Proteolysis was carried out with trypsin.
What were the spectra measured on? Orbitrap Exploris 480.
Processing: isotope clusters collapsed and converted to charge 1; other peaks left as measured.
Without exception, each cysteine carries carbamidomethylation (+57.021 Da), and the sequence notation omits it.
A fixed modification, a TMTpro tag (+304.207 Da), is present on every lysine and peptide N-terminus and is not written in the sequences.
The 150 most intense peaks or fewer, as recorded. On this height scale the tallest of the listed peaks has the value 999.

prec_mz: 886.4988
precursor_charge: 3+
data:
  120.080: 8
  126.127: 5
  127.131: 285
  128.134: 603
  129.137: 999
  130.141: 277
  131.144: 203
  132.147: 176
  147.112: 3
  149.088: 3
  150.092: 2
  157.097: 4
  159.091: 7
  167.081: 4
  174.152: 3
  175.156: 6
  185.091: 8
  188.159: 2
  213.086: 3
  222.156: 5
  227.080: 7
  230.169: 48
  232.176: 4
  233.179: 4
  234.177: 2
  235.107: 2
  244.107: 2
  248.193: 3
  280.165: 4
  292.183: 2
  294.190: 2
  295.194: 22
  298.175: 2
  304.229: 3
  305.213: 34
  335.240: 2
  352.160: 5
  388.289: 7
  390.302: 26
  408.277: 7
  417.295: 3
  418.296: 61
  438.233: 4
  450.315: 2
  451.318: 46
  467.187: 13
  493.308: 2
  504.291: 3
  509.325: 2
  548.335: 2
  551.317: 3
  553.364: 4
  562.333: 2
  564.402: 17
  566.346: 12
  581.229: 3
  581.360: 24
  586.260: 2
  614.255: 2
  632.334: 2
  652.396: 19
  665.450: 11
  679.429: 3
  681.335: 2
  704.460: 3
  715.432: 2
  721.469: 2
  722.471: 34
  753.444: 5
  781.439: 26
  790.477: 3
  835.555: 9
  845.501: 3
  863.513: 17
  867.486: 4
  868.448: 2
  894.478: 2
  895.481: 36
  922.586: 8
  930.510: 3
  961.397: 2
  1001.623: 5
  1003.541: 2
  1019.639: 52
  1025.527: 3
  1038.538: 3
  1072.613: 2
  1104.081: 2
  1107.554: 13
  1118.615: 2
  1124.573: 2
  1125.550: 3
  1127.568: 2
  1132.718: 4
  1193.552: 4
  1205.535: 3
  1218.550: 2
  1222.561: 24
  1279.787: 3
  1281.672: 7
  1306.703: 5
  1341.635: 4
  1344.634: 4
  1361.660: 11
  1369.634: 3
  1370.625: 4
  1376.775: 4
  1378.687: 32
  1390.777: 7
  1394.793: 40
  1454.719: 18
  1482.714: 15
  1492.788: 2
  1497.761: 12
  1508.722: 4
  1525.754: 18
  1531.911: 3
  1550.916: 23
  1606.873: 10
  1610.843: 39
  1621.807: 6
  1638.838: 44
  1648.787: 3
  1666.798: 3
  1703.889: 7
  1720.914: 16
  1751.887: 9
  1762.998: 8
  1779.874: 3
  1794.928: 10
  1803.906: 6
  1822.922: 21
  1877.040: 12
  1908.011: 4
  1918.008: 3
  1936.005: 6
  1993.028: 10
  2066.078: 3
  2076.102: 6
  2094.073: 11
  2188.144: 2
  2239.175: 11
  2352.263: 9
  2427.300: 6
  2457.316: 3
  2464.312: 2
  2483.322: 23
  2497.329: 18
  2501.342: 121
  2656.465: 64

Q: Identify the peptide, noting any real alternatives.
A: IYAENPDRDFLPSIGTLK
Estimated probability: 0.99

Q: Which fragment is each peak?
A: y1 = 451.318 | y2 = 564.402 | y3 = 665.450 | y4 = 722.471 | y5 = 835.555 | y6 = 922.586 | y7 = 1019.639 | y8 = 1132.718 | y9 = 1279.787 | y11 = 1550.916 | y13 = 1762.998 | y14 = 1877.040 | y15(2+) = 1003.541 | b1 = 418.296 | b2 = 581.360 | b3 = 652.396 | b4 = 781.439 | b5 = 895.481 | b7 = 1107.554 | b8(2+) = 632.334 | b9 = 1378.687 | b10 = 1525.754 | b11 = 1638.838 | b12(2+) = 868.448 | b13 = 1822.922 | b14 = 1936.005 | b15 = 1993.028 | b16 = 2094.073 | b17(2+) = 1104.081 | y4-18 = 704.460 | y7-18 = 1001.623 | y14-17(2+) = 930.510 | b9-17 = 1361.660 | b9-17(2+) = 681.335 | b10-17 = 1508.722 | b11-17 = 1621.807 | b14-18 = 1918.008 | b16-18(2+) = 1038.538 | a1 = 390.302 | a2 = 553.364 | a4 = 753.444 | a5 = 867.486 | a10 = 1497.761 | a11 = 1610.843 | a13 = 1794.928 | a14 = 1908.011 | a16 = 2066.078 | int PS-28 = 157.097 | int PS-18 = 167.081 | int PS = 185.091 | int PD = 213.086 | int YA = 235.107 | int LPS-18 = 280.165 | int LPS = 298.175 | imm(F) = 120.080 | tag ion = 305.213 | tag reporter = 126.127 | tag reporter = 127.131 | tag reporter = 128.134 | tag reporter = 129.137 | tag reporter = 130.141 | tag reporter = 131.144 | tag reporter = 132.147

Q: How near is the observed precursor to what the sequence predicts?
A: The calculated m/z is 886.4980, so the error is +0.9 ppm.

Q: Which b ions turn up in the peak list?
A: b1, b2, b3, b4, b5, b7, b8, b9, b10, b11, b12, b13, b14, b15, b16 and b17.

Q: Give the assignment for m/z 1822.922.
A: m/z 1822.922 is assigned as b13, that is, the first 13 residues (IYAENPDRDFLPS), charge 1+.

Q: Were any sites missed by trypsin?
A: Missed cleavages: 1; C-terminal to R8.